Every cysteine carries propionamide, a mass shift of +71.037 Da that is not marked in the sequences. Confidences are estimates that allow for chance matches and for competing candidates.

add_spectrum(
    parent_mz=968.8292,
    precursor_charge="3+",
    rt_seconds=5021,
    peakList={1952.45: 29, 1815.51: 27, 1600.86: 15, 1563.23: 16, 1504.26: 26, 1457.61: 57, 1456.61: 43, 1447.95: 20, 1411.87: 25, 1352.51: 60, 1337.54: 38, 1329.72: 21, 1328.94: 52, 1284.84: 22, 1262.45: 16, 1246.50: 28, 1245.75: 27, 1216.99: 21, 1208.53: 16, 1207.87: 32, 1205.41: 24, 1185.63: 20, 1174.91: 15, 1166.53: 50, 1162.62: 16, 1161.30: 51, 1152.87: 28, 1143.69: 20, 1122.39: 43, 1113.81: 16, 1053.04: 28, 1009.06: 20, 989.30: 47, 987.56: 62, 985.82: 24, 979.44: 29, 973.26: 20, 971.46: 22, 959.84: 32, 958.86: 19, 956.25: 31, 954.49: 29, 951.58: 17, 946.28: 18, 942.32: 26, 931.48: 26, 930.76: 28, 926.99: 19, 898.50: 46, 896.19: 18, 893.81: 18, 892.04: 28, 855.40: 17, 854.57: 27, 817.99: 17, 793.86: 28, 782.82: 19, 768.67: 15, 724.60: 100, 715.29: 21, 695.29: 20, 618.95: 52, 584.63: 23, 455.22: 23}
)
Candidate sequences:
  IVEKINSTLDEVDPDNKQIFDQNTK isolated at M+1	low
Peak labels:
ion	m/z
y12++	724.60
b16++	892.04
y15++	896.19
b17++	956.25
b10+	1113.81
y20++	1161.30
b21++	1207.87
b23++	1328.94
y12+	1447.95
b13+	1456.61

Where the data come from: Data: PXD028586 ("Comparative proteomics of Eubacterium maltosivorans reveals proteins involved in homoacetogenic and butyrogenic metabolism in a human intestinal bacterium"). The biological source of the sample is Eubacterium maltosivorans. Experimental condition: material: cells; time: late exponential phase. Cleaved with trypsin. Peptides were fragmented with CID and the spectra were recorded on LTQ Orbitrap. Fragments were measured at unit resolution, so match them within 0.5 m/z.